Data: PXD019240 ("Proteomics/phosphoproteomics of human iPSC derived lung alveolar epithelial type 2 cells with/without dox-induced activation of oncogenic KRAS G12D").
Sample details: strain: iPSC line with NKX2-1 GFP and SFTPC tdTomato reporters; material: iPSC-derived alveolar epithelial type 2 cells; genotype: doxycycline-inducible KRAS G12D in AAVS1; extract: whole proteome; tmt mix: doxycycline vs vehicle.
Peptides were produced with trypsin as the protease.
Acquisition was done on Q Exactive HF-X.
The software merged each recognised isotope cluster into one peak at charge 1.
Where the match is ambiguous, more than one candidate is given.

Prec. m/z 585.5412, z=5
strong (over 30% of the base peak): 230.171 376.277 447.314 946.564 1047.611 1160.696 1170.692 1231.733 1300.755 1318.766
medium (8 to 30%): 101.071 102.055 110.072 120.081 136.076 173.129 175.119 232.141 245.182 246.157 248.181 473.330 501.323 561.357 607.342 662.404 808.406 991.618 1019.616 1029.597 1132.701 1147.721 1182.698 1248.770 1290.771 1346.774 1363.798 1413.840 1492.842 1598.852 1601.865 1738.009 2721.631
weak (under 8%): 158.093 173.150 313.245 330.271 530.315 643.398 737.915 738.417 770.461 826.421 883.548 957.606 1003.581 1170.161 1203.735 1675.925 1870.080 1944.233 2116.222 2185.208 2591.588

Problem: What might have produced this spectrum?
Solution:
#1 [TMT6plex]-EK[TMT6plex]TETLASLEDTK[TMT6plex]QTNAK[TMT6plex] [0.99]

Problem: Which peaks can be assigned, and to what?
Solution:
  101.071 imm. Q
  102.055 imm. E
  230.171 tag ion
  376.277 y1+
  447.314 y2+
  561.357 y3+
  662.404 y4+
  737.915 y9-H2O++
  738.417 y9-NH3++
  946.564 b4+
  1019.616 a5+
  1029.597 b5-H2O+
  1047.611 b5+
  1132.701 a6+
  1147.721 y6+
  1160.696 b6+
  1203.735 a7+
  1231.733 b7+
  1248.770 y7+
  1290.771 a8+
  1300.755 b8-H2O+
  1318.766 b8+
  1346.774 y8-NH3+
  1363.798 y8+
  1413.840 b9-H2O+
  1492.842 y9+
  1675.925 b11+
  2116.222 b13-H2O+

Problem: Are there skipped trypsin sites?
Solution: 2 altogether: after K2 and K13.